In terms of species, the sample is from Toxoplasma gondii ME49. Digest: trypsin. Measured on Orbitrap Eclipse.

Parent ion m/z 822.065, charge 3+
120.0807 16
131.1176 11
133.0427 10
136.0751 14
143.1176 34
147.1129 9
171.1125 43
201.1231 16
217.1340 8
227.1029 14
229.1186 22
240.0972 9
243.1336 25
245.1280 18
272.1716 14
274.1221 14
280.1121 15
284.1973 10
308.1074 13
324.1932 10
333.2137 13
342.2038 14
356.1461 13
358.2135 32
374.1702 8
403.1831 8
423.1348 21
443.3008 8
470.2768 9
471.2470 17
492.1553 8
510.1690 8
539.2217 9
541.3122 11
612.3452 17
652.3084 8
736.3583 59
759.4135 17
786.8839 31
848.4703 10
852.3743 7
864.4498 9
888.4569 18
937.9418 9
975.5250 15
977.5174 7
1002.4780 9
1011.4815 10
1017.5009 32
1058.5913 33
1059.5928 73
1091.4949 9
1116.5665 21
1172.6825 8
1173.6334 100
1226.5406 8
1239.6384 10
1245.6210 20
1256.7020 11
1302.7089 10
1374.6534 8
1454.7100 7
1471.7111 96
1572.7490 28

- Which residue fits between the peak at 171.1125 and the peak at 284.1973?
  The distance between the peaks is 113.0848, which fits the residue mass of leucine or isoleucine (L/I), 113.0841.

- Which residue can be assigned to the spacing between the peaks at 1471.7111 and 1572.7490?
  The distance between the peaks is 101.0379, which fits the residue mass of threonine (T), 101.0477.

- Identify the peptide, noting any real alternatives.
  1. AVIC[Carbamidomethyl]FDSVTPEEVEEFAAHSVK [0.99]

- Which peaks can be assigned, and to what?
  120.08 → Imm-F
133.04 → Imm-C(cam)
143.12 → a(2)
147.11 → y(1)
171.11 → b(2)
201.12 → int(VT)
227.10 → int(PE)
229.12 → int(EV)
274.12 → int(IC[Carbamidomethyl])
280.11 → int(C[Carbamidomethyl]F-CO)
284.20 → b(3)
308.11 → int(C[Carbamidomethyl]F)
333.21 → y(3)
356.15 → int(PEE)
403.18 → int(DSVT)
423.13 → int(C[Carbamidomethyl]FD)
470.28 → y(4)
510.17 → int(C[Carbamidomethyl]FDS)
541.31 → y(5)
612.35 → y(6)
736.36 → y(13)(2+)
759.41 → y(7)
786.88 → y(14)(2+)
888.46 → y(8)
1002.48 → y(18)-NH3(2+)
1017.50 → y(9)
1116.57 → y(10)
1245.62 → y(11)
1374.65 → y(12)
1471.71 → y(13)
1572.75 → y(14)